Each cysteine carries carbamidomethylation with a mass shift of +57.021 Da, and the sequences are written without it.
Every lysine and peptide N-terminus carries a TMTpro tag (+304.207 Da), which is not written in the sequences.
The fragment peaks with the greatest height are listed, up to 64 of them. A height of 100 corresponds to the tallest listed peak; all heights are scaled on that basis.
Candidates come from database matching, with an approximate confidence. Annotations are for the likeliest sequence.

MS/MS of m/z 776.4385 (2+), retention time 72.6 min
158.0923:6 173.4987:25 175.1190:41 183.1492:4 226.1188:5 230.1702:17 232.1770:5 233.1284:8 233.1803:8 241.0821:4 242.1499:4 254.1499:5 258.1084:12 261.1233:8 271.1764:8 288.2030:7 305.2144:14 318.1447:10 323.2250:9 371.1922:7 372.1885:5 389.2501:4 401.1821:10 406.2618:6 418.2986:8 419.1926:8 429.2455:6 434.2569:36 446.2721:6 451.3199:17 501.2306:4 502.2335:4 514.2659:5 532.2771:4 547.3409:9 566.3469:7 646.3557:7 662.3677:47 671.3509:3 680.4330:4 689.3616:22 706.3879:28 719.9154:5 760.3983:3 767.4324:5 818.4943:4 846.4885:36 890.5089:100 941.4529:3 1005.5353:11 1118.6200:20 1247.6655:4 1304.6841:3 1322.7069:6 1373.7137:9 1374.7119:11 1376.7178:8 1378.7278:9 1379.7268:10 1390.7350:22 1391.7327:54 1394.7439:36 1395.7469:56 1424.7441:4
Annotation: 175.12 y(1), 288.20 y(2), 389.25 y(3), 446.27 y(4), 706.39 y(6), 890.51 y(8), 1005.54 y(9), 1118.62 y(10), 434.26 b(1), 547.34 b(2), 662.37 b(3), 846.49 b(5), 158.09 y(1)-NH3, 271.18 y(2)-NH3, 429.25 y(4)-NH3, 689.36 y(6)-NH3, 760.40 y(7)-NH3, 406.26 a(1), 818.49 a(5), 767.43 precursor-H2O++, 233.13 int(PY-CO), 261.12 int(PY), 318.14 int(PYG), 419.19 int(PYGT), 532.28 int(PYGTL), 305.21 whole tag
Peptide: ELDLAPYGTLR
Posterior probability: 99%
Calculated monoisotopic mass: 1550.8629 Da | Source protein: Synaptotagmin-12 (Syt12, P97610)

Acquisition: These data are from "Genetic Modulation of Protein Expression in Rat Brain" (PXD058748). The biological source of the sample is Rattus norvegicus. The sample: material: whole brain. Digestion protease: trypsin. Instrument: Orbitrap Fusion; fragmentation: HCD.